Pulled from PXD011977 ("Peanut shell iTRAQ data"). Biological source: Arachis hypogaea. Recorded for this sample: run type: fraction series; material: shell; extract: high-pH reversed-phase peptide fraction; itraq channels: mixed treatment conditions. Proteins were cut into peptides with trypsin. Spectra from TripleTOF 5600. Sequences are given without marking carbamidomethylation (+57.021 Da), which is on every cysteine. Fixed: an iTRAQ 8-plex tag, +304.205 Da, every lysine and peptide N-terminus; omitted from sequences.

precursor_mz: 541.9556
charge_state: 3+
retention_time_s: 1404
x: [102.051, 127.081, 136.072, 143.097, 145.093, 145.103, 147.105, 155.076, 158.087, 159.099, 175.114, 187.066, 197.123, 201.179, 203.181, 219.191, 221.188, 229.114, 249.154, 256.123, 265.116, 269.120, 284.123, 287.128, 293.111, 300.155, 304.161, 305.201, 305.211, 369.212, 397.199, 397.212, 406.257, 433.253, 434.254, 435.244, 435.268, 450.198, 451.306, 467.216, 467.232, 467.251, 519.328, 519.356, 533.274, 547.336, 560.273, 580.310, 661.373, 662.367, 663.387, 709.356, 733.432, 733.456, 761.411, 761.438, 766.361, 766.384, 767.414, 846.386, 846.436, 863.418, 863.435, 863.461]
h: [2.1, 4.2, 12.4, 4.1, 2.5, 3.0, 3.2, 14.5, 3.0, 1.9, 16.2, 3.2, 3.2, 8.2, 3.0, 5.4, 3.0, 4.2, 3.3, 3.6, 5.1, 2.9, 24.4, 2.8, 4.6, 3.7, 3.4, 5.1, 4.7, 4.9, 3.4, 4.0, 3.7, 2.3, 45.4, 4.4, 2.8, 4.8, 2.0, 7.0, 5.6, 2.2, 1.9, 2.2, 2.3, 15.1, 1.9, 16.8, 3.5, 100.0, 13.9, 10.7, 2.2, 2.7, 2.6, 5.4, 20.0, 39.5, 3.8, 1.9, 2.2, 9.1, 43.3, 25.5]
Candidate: ELDVPGEIYER, confident, 99%
Modifications: only the fixed ones; Elemental formula: C65[13C]7H114N17[15N]O24; Theoretical neutral mass: 1622.8459 Da; Precursor error: -0.5 ppm; Backbone bonds with an ion: 9 of 10; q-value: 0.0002; Residues the ladder does not order: E10-R11
Marked peaks:
- 662.367: b(3)
- 434.254: b(1)
- 766.384: y(6)
- 284.123: int(PGE)
- 580.310: y(4)
- 547.336: b(2)
- 709.356: y(5)
- 863.418: y(7)
- 467.232: y(3)
- 761.438: b(4)
- 450.198: y(3)-NH3
- 305.211: cleaved tag
- 293.111: int(YE)
- 300.155: int(GEI)
- 406.257: a(1)
- 304.161: y(2)
- 846.386: y(7)-NH3
- 560.273: int(PGEIY)